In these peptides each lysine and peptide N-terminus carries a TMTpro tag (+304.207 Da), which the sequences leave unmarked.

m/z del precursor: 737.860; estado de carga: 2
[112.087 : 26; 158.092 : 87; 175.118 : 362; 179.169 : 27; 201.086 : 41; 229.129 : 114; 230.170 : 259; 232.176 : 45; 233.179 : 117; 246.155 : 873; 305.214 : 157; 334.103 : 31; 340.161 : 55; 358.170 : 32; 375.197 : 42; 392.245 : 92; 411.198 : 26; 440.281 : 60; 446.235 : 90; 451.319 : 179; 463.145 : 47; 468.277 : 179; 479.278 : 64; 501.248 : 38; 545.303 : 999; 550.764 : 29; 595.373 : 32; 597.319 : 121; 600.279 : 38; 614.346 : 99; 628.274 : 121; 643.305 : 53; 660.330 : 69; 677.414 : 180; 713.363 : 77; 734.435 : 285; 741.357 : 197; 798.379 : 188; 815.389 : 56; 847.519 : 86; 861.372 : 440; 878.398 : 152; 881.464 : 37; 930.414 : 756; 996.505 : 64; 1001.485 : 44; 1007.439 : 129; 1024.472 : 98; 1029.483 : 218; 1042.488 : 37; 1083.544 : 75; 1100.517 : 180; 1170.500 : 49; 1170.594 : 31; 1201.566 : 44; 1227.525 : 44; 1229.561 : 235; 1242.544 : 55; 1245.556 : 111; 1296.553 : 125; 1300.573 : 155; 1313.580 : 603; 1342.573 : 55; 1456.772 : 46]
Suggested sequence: YEW[Dioxidation]DVAEAR
Confidence: 90%
Mods: dioxidation on W3 | Explained intensity: 60% | Taxon: Mus musculus
Annotated peaks: 112.087 -> imm. R-NH3, 158.092 -> y1-NH3, 175.118 -> y1, 201.086 -> internal AE, 229.129 -> y2-NH3, 246.155 -> y2, 305.214 -> intact tag, 334.103 -> internal W[Dioxidation]D, 358.170 -> y3-NH3, 375.197 -> y3, 440.281 -> a1, 446.235 -> y4, 463.145 -> internal EW[Dioxidation]D, 468.277 -> b1, 545.303 -> y5, 597.319 -> b2, 643.305 -> y6-NH3, 660.330 -> y6, 815.389 -> b3, 861.372 -> y7-NH3, 878.398 -> y7, 930.414 -> b4, 1001.485 -> a5, 1007.439 -> y8, 1029.483 -> b5, 1100.517 -> b6, 1201.566 -> a7, 1229.561 -> b7

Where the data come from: Sampled organism(s): Mus musculus. enzyme=trypsin. Tandem mass spectra were obtained on Orbitrap Fusion Lumos.